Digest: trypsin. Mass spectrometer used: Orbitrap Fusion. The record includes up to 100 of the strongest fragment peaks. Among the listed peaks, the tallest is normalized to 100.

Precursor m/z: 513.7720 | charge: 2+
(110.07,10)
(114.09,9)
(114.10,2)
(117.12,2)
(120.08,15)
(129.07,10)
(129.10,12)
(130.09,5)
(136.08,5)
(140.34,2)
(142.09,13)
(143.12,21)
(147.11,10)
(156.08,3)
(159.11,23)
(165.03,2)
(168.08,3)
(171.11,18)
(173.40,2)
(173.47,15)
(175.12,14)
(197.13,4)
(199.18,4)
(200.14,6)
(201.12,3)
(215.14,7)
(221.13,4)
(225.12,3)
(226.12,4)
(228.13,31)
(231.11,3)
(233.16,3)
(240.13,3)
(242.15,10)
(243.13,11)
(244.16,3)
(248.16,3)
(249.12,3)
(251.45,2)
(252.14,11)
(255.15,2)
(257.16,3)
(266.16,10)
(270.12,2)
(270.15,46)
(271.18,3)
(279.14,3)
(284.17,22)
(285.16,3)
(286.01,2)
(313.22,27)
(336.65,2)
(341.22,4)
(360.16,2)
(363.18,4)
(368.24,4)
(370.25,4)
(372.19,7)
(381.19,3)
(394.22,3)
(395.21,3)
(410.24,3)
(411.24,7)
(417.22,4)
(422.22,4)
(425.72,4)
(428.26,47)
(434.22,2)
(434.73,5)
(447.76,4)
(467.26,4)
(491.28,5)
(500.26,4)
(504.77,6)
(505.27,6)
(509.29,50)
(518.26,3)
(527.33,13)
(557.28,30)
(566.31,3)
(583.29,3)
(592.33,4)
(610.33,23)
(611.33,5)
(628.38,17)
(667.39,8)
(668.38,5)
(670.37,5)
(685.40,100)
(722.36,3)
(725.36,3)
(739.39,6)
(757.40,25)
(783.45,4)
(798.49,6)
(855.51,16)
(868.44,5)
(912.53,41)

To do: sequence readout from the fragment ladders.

For precursor m/z 513.7720 and charge 2+: neutral mass 1025.529 Da.

The y ladder begins at 19.018 (water plus a proton) and is read from the C-terminus:
y1 147.11: +128.09 = K
y2 284.17: +137.06 = H
y4 509.29: +225.12 = a mass that would fit P + Q
y5 610.33: +101.04 = T
y6 757.40: +147.07 = F
Going from the last y ion to the whole peptide (MH+): 269.14 = a stretch of undetermined residues

Series: b; read from: N-terminus; start: a proton (1.007):
b1 142.09: +141.08 = L/I with the terminal +27.99
b2 270.15: +128.06 = Q
b3 417.22: +147.07 = F
b4 518.26: +101.04 = T

Reading, N- to C-terminus: [Formyl]-LQFT[225.12]HK (unresolved stretches are given as masses). I and L are not distinguished.

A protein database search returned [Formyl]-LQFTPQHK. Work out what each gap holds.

PQ weighs 225.111, for the gap of 225.12.
The whole peptide comes to 1025.529 Da, against 1025.529 measured.

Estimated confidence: 90%
Interpreted peaks: {"509.29": "y4", "270.15": "b2", "757.40": "y6", "610.33": "y5", "284.17": "y2", "120.08": "imm F", "142.09": "b1", "129.10": "y1-H2O", "252.14": "b2-H2O", "147.11": "y1", "110.07": "imm H", "266.16": "y2-H2O", "242.15": "a2", "114.09": "a1", "505.27": "p-NH3++", "504.77": "p-H2O++", "739.39": "y6-H2O", "868.44": "y7-NH3", "130.09": "y1-NH3", "434.73": "y7-NH3++", "417.22": "b3", "500.26": "b4-H2O", "592.33": "y5-H2O", "363.18": "int(PQH)", "518.26": "b4", "725.36": "b6-H2O", "394.22": "y3-H2O", "395.21": "y3-NH3", "255.15": "y4++"}